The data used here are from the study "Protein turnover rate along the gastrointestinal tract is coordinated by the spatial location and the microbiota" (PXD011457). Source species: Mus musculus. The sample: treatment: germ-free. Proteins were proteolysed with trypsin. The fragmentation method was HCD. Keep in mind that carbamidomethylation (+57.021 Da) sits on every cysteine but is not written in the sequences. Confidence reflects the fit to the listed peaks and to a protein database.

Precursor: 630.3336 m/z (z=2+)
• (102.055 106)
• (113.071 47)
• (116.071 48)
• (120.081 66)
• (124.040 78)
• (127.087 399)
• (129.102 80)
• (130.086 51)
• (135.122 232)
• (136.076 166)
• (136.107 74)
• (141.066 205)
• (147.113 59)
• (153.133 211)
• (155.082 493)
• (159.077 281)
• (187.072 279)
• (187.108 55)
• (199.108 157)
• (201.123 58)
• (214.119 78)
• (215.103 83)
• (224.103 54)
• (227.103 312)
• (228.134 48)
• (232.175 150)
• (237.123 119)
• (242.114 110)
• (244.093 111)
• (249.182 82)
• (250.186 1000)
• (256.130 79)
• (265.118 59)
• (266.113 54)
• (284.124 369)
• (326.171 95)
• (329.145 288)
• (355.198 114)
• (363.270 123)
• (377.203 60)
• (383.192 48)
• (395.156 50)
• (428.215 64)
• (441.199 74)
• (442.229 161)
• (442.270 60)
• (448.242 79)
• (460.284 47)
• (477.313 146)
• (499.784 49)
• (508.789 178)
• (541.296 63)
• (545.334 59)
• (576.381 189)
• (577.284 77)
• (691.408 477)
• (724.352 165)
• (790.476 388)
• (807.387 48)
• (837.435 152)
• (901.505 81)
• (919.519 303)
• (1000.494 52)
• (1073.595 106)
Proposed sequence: GEGPEVDVNLPK[+6.0201]
Estimated probability: 99%
Modified residues: a heavy SILAC label on K12 | Elemental formula: C48[13C]6H88N14O20 | Calculated monoisotopic mass: 1258.6501 Da | Precursor error: +2.1 ppm | Explained intensity: 76% | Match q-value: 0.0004 | From protein: AHNAK nucleoprotein (Ahnak, E9Q616) | Order not fixed by the main ion series: G1-E2
Fragment assignments: 102.055 immonium E; 127.087 internal GP-CO; 135.122 y(1)-H2O; 136.107 y(1)-NH3; 153.133 y(1); 155.082 internal GP; 159.077 a(2); 187.072 b(2); 187.108 internal VD-CO; 199.108 internal PE-CO; 214.119 internal VN; 215.103 internal VD; 227.103 internal PE; 228.134 internal NL; 232.175 y(2)-H2O; 244.093 b(3); 250.186 y(2); 266.113 internal EGP-H2O; 284.124 internal EGP; 326.171 internal PEV; 329.145 internal DVN; 363.270 y(3); 383.192 internal GPEV; 428.215 internal VDVN; 441.199 internal PEVD; 442.229 internal DVNL; 460.284 y(4)-NH3; 477.313 y(4); 499.784 y(9)-H2O 2+; 508.789 y(9) 2+; 576.381 y(5); 691.408 y(6); 790.476 y(7); 901.505 y(8)-H2O; 919.519 y(8); 1073.595 y(10)